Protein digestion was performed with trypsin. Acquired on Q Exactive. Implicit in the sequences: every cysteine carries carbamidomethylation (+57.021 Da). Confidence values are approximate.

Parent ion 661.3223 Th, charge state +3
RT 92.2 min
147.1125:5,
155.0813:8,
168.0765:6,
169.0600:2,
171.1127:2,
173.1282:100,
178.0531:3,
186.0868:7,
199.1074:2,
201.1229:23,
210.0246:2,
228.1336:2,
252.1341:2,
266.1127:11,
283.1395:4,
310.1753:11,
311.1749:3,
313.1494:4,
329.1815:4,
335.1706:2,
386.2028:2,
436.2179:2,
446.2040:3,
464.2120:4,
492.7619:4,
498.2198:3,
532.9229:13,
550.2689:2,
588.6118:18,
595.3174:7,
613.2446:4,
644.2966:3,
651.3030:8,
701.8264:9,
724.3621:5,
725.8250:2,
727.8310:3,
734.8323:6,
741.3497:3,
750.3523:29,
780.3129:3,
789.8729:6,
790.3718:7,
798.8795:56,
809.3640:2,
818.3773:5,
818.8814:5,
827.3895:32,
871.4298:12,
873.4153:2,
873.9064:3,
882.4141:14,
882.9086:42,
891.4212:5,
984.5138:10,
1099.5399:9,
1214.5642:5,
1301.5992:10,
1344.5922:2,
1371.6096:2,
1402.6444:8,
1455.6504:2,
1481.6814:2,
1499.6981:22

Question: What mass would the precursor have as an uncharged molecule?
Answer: Subtract 1.00728 from the m/z and multiply the result by 3: 1980.945 Da.

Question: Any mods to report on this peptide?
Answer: None to report.

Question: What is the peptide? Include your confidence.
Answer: TVQGPPTSDDIFEREYK (prob. 0.99)

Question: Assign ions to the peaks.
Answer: 147.1125 = y1; 155.0813 = int(GP); 171.1127 = int(PT-CO); 173.1282 = a2; 186.0868 = int(QG); 199.1074 = int(PT); 201.1229 = b2; 228.1336 = int(VQ); 252.1341 = int(GPP); 283.1395 = int(QGP); 310.1753 = y2; 329.1815 = b3; 386.2028 = b4; 436.2179 = y6++; 492.7619 = y7++; 498.2198 = int(PPTSD); 550.2689 = y8++; 595.3174 = y4; 613.2446 = int(PPTSDD); 651.3030 = y10++; 701.8264 = y11++; 724.3621 = y5; 741.3497 = y12-H2O++; 750.3523 = y12++; 789.8729 = y13-H2O++; 790.3718 = y13-NH3++; 798.8795 = y13++; 818.3773 = y14-H2O++; 818.8814 = y14-NH3++; 827.3895 = y14++; 871.4298 = y6; 882.4141 = y15-H2O++; 882.9086 = y15-NH3++; 891.4212 = y15++; 984.5138 = y7; 1099.5399 = y8; 1214.5642 = y9; 1301.5992 = y10; 1402.6444 = y11; 1481.6814 = y12-H2O; 1499.6981 = y12

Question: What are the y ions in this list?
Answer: y1, y2, y4, y5, y6, y7, y8, y9, y10, y11, y12, y13, y14 and y15.

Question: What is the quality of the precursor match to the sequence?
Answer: Against the calculated m/z of 661.3216, the error is +1.1 ppm.

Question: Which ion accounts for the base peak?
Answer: m/z 173.1282 is labelled a2, which refers to the first 2 residues (TV), charge 1+, minus CO.